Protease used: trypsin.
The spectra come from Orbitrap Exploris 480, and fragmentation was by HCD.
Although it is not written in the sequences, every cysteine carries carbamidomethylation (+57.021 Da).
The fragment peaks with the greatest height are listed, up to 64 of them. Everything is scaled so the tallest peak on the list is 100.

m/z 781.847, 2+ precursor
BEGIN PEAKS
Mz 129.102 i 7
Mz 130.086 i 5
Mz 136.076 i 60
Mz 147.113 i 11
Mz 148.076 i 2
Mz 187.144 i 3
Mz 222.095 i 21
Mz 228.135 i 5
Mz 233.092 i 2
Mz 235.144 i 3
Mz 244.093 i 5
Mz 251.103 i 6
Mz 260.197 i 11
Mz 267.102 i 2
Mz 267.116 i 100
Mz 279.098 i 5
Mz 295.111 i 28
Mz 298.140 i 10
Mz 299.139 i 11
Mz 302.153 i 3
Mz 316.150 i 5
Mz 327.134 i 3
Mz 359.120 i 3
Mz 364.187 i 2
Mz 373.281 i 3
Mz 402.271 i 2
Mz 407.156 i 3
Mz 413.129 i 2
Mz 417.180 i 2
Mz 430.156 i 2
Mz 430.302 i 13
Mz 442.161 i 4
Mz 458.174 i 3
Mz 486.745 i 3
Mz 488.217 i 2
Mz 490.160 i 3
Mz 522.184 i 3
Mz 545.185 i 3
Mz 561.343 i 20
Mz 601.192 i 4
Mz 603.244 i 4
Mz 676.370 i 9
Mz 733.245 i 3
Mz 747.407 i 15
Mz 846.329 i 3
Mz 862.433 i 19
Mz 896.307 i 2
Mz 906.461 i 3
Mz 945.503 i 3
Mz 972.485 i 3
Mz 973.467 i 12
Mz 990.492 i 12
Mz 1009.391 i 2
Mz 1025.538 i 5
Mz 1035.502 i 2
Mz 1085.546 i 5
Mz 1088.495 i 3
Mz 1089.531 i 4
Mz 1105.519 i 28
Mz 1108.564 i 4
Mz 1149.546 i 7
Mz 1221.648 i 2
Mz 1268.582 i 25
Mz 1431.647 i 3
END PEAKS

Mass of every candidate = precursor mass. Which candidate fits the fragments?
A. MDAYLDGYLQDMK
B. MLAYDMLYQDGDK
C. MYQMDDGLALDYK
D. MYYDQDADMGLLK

D (MYYDQDADMGLLK). Matches among the b and y ions: 2 for A, 2 for B, 4 for C and 14 for D.

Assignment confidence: confident
Identified fragments:
129.10	y1-H2O
130.09	y1-NH3
136.08	immonium Y
147.11	y1
244.09	internal DQ
251.10	internal YD-CO
260.20	y2
267.12	a2
279.10	internal YD
295.11	b2
299.14	internal YY-CO
302.15	internal MGL
327.13	internal YY
359.12	internal DQD
373.28	y3
407.16	internal YDQ
417.18	internal DMGL
430.16	internal DQDA
430.30	y4
442.16	internal YYD
458.17	b3
486.75	y9-H2O(2+)
522.18	internal YDQD
561.34	y5
676.37	y6
747.41	y7
862.43	y8
972.49	y9-H2O
973.47	y9-NH3
990.49	y9
1088.50	y10-NH3
1105.52	y10
1268.58	y11
1431.65	y12